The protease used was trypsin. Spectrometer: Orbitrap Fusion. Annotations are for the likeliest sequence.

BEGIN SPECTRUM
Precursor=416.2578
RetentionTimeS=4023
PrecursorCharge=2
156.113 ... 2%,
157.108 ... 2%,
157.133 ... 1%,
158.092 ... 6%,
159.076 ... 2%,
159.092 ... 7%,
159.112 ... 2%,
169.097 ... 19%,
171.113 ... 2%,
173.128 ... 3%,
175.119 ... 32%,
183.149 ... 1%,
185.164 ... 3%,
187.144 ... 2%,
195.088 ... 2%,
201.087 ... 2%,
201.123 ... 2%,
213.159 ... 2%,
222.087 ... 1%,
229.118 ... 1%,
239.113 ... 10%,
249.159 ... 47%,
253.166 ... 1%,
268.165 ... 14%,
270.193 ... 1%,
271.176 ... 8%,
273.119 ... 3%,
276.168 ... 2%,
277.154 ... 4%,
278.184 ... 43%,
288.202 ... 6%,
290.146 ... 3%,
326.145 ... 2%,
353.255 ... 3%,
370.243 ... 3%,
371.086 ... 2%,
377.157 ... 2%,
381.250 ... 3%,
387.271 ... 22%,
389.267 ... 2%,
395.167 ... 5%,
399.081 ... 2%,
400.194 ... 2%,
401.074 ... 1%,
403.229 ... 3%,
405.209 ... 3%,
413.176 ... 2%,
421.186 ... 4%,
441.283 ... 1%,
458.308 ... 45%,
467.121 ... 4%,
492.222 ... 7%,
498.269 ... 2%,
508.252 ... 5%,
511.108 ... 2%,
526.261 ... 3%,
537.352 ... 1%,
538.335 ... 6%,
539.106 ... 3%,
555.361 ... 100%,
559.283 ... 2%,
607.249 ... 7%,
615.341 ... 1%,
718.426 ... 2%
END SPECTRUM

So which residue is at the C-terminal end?
Arginine, written R.

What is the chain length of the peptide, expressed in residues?
7 residues long.

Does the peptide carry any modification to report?
No, none to report.

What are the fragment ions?
- y1-H2O, 157.108
- y1-NH3, 158.092
- internal PA, 169.097
- internal AV, 171.113
- y1, 175.119
- internal VL-CO, 185.164
- internal VL, 213.159
- a2, 249.159
- internal PAV, 268.165
- y2-H2O, 270.193
- y2-NH3, 271.176
- b2, 277.154
- y5++, 278.184
- y2, 288.202
- y3-NH3, 370.243
- internal PAVL, 381.250
- y3, 387.271
- y4-NH3, 441.283
- y4, 458.308
- y5-NH3, 538.335
- y5, 555.361
- y6, 718.426

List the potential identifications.
LYPAVLR [99%]

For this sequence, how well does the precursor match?
The m/z calculates to 416.2580, so the error is -0.5 ppm.

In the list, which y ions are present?
y1, y2, y3, y4, y5 and y6.